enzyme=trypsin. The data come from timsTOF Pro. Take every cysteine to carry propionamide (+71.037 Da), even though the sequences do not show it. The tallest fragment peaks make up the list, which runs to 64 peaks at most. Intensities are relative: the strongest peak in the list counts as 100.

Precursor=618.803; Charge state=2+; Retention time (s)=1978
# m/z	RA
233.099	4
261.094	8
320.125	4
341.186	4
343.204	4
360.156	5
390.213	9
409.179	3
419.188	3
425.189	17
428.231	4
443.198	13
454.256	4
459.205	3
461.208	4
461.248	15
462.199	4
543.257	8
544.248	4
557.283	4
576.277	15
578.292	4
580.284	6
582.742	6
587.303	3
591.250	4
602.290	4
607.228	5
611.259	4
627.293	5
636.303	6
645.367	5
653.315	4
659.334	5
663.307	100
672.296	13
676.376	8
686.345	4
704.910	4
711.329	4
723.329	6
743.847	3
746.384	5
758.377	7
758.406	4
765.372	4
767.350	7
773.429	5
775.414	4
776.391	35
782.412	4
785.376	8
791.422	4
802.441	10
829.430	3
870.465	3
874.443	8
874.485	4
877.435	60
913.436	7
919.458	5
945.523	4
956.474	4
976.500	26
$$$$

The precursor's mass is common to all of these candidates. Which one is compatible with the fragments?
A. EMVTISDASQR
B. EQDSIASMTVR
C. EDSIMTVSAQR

EMVTISDASQR, option A. Matched b and y ion counts: 10 for A, 0 for B and 1 for C.

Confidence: firm, 99%
Peak labels: 233.099 a2; 261.094 b2; 360.156 b3; 390.213 y3; 443.198 b4-H2O; 461.208 b4; 461.248 y4; 576.277 y5; 663.307 y6; 758.377 y7-H2O; 776.391 y7; 877.435 y8; 976.500 y9